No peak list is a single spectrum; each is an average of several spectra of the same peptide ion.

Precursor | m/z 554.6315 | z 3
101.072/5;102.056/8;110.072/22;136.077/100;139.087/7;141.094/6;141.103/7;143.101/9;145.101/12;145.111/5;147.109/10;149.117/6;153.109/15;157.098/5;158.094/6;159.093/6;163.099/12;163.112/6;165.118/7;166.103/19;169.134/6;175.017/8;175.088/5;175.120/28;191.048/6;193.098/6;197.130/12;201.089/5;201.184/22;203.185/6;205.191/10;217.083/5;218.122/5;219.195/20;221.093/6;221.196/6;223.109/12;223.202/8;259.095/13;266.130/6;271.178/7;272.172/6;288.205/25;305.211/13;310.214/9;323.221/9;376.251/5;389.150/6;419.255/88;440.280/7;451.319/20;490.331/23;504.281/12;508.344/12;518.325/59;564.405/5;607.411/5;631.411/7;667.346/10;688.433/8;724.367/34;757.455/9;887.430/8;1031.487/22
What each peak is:
175.120 → y1
288.205 → y2
504.281 → y4
667.346 → y5
724.367 → y6
887.430 → y7
1031.487 → y9
419.255 → b1
518.325 → b2
631.411 → b3
688.433 → b4
158.094 → y1-NH3
271.178 → y2-NH3
757.455 → b5-H2O
490.331 → a2
193.098 → int. YG-CO
217.083 → int. SE
221.093 → int. YG
102.056 → Imm-E
136.077 → Imm-Y
305.211 → intact tag
Candidate: [iTRAQ8plex]-NVLGSYGYSEIR
Certainty: 99%
Other contenders: nothing close
Calculated mass: 1660.8727 Da
Matched intensity: 55%
Bond coverage: 10 of 11
Order taken from the database: S9-E10

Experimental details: Organism of origin: Escherichia coli. Precursors were fragmented using HCD.